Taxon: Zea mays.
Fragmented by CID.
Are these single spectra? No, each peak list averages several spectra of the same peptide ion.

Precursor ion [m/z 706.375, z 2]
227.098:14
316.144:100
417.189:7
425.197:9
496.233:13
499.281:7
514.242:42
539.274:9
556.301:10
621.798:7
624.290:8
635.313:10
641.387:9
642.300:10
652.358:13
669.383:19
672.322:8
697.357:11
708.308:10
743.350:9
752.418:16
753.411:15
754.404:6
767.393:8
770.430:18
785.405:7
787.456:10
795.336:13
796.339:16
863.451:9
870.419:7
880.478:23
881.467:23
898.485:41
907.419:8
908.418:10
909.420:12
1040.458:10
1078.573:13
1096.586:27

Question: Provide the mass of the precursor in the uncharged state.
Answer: Using (m/z − 1.00728) × 2, the mass is 1410.735 Da.

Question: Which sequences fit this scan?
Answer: LLANSGLTQPTPEA
Posterior probability: 0.99
Close rivals: -

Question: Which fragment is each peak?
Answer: 227.098 (internal PE); 316.144 (y3+); 417.189 (y4+); 425.197 (internal PTPE); 496.233 (y5-H2O+); 499.281 (b5+); 514.242 (y5+); 539.274 (b6-NH3+); 556.301 (b6+); 624.290 (y6-H2O+); 641.387 (a7+); 642.300 (y6+); 652.358 (b7-NH3+); 669.383 (b7+); 697.357 (p-H2O++); 743.350 (y7+); 752.418 (b8-H2O+); 753.411 (b8-NH3+); 754.404 (b8-NH3+ isotope); 770.430 (b8+); 880.478 (b9-H2O+); 881.467 (b9-NH3+); 898.485 (b9+); 1078.573 (b11-H2O+); 1096.586 (b11+)

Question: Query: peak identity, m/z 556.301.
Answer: Ion b6+ is the peak at m/z 556.301: the first 6 residues (LLANSG), charge 1+.

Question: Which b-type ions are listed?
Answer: b5, b6, b7, b8, b9 and b11.

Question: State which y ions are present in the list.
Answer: y3, y4, y5, y6 and y7.